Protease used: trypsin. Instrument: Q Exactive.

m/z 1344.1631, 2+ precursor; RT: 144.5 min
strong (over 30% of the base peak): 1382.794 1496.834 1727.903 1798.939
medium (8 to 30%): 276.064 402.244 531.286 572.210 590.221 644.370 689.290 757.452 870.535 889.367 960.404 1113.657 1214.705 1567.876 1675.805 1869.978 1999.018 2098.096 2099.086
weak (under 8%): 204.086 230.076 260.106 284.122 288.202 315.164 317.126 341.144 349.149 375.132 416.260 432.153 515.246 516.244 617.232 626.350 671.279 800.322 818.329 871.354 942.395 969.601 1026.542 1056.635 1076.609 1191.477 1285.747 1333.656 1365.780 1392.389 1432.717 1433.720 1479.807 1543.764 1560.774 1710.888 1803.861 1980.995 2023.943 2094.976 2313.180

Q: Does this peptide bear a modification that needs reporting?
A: Yes. Present: carbamidomethylation on C2 and carbamidomethylation on C11.

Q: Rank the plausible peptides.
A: DC[+57.0215]VGSAVEAAC[+57.0215]ANPATGSVILLENLR, almost certain

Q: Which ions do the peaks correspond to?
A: {"internal C[+57.0215]V": 260.106, "b2": 276.064, "y2": 288.202, "internal VGSA": 315.164, "internal C[+57.0215]VG": 317.126, "b3": 375.132, "y3": 402.244, "b4": 432.153, "y4": 531.286, "b6-H2O": 572.210, "b6": 590.221, "y5": 644.370, "b7-H2O": 671.279, "b7": 689.290, "y6": 757.452, "b8-H2O": 800.322, "b8": 818.329, "y7": 870.535, "b9-H2O": 871.354, "b9": 889.367, "b10-H2O": 942.395, "b10": 960.404, "y8": 969.601, "y9": 1056.635, "y10": 1113.657, "b12": 1191.477, "y11": 1214.705, "y12": 1285.747, "y13": 1382.794, "y14-NH3": 1479.807, "y14": 1496.834, "y15": 1567.876, "y16-NH3": 1710.888, "y16": 1727.903, "y17": 1798.939, "y18": 1869.978, "y19-H2O": 1980.995, "y19": 1999.018, "y20": 2098.096, "y20 M+1": 2099.086, "y23": 2313.180}
Probably co-isolated: YGMQLAGYQNQVGMMEEQLVQLR, 2+, precursor 1343.65. Ions: y3 416.260, y11 1333.656, y12 1432.717, y13 1560.774